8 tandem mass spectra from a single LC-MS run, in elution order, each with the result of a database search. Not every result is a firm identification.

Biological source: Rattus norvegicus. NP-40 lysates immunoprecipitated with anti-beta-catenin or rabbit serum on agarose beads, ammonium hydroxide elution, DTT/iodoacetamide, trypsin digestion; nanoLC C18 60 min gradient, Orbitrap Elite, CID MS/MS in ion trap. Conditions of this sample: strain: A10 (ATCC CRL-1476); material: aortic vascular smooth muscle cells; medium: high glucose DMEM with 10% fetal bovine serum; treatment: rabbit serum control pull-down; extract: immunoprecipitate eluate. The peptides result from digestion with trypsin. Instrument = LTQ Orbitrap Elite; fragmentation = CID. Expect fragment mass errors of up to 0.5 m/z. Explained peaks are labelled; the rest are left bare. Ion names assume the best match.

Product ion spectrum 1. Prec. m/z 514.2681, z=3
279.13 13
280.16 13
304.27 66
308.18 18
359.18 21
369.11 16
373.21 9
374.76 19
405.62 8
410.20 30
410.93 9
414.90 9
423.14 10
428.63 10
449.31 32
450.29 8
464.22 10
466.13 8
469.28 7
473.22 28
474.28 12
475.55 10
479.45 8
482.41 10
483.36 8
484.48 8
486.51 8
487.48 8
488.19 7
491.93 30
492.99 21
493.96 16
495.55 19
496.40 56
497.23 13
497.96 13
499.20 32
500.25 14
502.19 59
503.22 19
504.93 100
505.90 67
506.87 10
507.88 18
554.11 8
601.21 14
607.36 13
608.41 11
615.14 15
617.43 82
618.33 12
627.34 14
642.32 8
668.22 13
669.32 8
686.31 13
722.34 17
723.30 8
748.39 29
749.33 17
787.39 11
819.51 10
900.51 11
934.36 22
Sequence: no peptide assigned

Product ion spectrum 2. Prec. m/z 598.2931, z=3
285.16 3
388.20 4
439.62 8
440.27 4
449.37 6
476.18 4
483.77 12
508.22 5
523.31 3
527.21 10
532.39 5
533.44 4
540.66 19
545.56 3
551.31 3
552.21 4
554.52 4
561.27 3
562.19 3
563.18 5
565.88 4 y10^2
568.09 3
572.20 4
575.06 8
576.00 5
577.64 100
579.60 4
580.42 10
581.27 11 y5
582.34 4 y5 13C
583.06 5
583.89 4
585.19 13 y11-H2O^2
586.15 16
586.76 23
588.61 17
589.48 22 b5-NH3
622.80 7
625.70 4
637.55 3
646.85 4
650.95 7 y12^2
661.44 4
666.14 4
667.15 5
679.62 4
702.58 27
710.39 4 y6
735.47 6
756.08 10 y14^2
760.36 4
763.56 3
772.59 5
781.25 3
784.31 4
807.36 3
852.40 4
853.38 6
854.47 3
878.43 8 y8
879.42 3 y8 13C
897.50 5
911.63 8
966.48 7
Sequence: (+57.02)-QPPLLGDHPAEYGEGR
Conf.: more likely than not
Alternatives: QPPLLGD(+57.02)HPAEYGEGR (less likely)

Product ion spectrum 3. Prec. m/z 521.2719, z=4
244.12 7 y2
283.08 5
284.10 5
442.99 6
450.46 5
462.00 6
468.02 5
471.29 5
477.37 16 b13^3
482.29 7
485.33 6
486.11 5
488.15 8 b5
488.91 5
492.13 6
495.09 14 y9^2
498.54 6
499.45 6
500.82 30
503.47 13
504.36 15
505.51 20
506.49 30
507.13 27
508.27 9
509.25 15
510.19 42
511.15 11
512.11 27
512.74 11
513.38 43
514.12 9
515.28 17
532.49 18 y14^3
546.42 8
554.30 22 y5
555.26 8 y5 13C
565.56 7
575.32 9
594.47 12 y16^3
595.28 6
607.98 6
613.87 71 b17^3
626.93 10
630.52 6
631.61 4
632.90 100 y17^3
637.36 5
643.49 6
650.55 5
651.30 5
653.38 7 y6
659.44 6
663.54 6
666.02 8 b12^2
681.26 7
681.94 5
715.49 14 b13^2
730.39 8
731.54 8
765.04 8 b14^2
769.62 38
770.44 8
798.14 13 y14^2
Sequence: GEDSVPDTVH(+57.02)HVVVPVNPK
Conf.: less likely
Alternatives: GEDSVPD(+57.02)TVHHVVVPVNPK (less likely); GEDSVPDTVHH(+57.02)VVVPVNPK (less likely)

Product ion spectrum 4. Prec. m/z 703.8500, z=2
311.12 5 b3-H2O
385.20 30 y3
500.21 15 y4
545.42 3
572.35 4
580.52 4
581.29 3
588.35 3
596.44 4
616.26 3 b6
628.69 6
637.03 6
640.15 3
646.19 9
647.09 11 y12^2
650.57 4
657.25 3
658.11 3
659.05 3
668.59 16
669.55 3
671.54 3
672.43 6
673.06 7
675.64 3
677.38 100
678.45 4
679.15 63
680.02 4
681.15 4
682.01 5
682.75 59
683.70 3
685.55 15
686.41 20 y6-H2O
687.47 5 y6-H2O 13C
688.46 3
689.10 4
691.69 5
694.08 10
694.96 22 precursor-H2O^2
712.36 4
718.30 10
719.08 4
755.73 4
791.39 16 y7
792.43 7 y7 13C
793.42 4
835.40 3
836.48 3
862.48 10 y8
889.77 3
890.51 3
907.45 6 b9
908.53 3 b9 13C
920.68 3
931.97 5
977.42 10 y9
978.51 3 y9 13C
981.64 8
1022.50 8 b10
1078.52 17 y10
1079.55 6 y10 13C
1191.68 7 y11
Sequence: (+57.02)-GTITDASGFDPLR
Conf.: about even

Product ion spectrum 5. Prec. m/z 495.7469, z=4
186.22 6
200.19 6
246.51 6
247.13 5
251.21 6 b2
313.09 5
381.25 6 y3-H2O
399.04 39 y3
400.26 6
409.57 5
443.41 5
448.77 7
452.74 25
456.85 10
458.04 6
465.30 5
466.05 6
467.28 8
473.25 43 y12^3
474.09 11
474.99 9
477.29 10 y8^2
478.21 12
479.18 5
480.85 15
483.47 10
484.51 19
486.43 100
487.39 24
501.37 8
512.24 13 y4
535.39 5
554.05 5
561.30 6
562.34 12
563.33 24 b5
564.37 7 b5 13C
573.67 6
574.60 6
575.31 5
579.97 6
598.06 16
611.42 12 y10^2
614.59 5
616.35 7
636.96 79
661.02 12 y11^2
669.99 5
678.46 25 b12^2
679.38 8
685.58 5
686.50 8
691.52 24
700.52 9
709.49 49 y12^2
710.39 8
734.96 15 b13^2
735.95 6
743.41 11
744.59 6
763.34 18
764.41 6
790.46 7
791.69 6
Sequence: HLLQAPVDDAQEILHSR, carrying a calcium ion in place of two protons (+37.947 Da) at an undetermined site
Conf.: highly likely

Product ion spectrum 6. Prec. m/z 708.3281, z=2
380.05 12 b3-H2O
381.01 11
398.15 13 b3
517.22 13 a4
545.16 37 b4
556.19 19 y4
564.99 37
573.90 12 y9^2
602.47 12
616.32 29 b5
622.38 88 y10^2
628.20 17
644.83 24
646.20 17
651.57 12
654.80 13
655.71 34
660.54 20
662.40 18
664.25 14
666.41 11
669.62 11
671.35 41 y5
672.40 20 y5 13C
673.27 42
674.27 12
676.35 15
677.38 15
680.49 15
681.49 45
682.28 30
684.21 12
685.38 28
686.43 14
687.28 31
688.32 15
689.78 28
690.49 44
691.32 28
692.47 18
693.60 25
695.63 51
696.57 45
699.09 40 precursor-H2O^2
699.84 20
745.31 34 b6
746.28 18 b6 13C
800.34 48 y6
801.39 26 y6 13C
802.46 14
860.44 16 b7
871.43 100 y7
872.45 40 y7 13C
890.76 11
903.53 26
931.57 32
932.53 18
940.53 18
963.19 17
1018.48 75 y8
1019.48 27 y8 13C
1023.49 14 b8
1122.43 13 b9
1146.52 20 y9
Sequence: (+57.02)-DPQFAEDYVFK
Conf.: more likely than not
Alternatives: D(+57.02)PQFAEDYVFK (less likely)

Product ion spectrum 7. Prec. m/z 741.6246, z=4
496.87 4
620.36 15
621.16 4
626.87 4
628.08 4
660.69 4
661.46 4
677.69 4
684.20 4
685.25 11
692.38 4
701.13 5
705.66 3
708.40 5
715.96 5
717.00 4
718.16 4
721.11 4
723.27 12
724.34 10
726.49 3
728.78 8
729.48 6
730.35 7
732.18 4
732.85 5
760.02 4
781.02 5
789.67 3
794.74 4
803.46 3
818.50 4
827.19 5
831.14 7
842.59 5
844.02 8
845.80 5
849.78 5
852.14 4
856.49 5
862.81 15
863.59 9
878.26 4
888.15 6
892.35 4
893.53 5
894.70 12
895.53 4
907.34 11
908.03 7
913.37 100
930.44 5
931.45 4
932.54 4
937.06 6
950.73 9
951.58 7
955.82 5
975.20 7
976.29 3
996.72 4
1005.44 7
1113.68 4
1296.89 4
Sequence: not identified

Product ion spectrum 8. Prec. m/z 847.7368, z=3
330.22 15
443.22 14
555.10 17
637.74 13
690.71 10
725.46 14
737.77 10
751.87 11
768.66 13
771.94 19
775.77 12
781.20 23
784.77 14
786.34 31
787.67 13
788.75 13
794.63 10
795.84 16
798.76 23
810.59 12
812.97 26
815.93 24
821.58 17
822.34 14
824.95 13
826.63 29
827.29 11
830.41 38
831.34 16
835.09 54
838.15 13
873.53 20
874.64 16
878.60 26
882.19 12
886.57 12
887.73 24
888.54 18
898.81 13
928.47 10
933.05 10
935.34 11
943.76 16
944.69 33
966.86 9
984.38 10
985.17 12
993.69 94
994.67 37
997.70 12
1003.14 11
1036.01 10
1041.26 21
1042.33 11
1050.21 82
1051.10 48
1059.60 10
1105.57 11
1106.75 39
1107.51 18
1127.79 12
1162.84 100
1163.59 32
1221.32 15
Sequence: unknown